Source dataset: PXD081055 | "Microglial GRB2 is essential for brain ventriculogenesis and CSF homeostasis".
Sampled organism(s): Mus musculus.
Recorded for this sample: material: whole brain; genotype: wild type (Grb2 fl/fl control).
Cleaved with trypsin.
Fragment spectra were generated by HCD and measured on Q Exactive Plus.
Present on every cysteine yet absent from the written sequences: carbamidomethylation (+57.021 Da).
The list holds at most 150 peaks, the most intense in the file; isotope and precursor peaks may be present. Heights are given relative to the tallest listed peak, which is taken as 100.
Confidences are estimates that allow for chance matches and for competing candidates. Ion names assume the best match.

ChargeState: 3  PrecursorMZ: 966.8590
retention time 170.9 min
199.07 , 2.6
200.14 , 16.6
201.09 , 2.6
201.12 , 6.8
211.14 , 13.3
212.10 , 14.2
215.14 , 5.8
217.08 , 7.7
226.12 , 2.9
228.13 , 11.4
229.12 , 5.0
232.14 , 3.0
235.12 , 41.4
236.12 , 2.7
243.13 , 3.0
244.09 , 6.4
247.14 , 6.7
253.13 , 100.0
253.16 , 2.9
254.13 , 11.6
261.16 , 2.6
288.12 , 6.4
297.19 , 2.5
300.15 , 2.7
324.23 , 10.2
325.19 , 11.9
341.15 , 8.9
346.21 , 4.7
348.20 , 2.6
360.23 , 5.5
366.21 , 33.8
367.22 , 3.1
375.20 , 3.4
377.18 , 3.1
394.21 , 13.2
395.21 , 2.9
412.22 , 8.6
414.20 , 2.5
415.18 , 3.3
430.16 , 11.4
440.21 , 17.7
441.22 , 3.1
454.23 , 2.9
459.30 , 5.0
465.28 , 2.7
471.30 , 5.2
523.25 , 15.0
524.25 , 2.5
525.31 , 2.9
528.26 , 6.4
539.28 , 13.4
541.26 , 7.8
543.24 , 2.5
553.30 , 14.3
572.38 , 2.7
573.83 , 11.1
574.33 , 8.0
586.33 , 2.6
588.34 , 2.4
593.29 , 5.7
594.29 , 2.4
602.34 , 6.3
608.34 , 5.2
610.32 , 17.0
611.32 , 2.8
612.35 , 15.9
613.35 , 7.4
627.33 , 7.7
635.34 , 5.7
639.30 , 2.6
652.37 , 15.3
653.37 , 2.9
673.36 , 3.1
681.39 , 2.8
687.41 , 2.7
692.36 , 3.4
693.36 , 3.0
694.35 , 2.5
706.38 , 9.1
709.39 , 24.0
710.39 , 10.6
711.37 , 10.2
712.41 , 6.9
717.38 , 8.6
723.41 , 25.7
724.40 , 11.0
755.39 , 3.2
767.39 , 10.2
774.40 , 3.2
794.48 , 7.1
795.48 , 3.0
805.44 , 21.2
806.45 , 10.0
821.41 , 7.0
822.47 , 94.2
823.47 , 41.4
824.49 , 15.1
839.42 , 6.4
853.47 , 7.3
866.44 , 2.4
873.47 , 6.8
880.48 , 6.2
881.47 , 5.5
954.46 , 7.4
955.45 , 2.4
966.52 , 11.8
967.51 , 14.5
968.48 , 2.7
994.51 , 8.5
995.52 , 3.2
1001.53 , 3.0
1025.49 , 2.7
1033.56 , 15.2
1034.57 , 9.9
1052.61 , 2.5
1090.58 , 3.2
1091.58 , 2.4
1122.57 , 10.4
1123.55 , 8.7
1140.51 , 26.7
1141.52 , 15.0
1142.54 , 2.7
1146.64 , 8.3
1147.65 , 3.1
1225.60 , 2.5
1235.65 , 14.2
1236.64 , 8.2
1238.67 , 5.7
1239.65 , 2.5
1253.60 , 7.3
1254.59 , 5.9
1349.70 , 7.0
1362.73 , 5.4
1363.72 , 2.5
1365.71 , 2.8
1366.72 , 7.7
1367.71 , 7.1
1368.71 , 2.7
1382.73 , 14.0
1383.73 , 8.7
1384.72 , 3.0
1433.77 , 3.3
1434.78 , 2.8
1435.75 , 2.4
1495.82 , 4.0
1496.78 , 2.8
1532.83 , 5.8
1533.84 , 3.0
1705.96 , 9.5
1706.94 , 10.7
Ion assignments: y(2) +PH 253.13, y(3) +I 366.21, y(4) +V 465.28, y(5) +F 612.35, y(9) 1052.61, y(11) +DA 1238.67, y(12) +Q 1366.72, b(2) +LP 211.14, b(4) +EN 454.23, b(5) +V 553.30, b(6) +V 652.37, b(7) +A 723.41, b(8) +V 822.47, b(10) +PN 1033.56, b(11) +L 1146.64, b(13) +SE 1362.73, b(14) +A 1433.77, b(15) +V 1532.83, y(2)-H2O 235.12, y(12)-NH3 1349.70, b(6)-NH3 635.34, b(7)-NH3 706.38, b(8)-NH3 805.44, a(5) 525.31, a(8) 794.48, int. SEA 288.12, int. EAV 300.15, int. PNL 325.19, int. PEN 341.15, int. VFV 346.21, int. LVF 360.23, int. PNLS 412.22, int. AVQD 414.20, int. DADL 415.18, int. QDAD 430.16, int. PENV 440.21, int. LVFV 459.30, int. PENVV 539.28, int. PNLSE 541.26, int. PENVVA 610.32, y(2)-H2O M+1 236.12, y(2) M+1 254.13, y(3) M+1 367.22, int. PENV M+1 441.22, int. PENVVA M+1 611.32, y(5) M+1 613.35, b(6) M+1 653.37, b(7) M+1 724.40, a(8) M+1 795.48, b(8)-NH3 M+1 806.45, b(8) M+1 823.47, b(10) M+1 1034.57, b(11) M+1 1147.65, b(13) M+1 1363.72, b(14) M+1 1434.78, b(15) M+1 1533.84
Call: LPENVVAVPNLSEAVQDADLLVFVIPH
Assignment confidence: 99%
Modifications: none
Calculated mass: 2897.5539 Da
Precursor mass error: +0.5 ppm
Bonds covered: 17 of 26
Protein's organism: Mus musculus
Precursor neutral mass: 2897.555 Da
Order taken from the database: L1-P2, E3-N4, P9-N10, S12-E13, D17-A18, D19-V22, P26-H27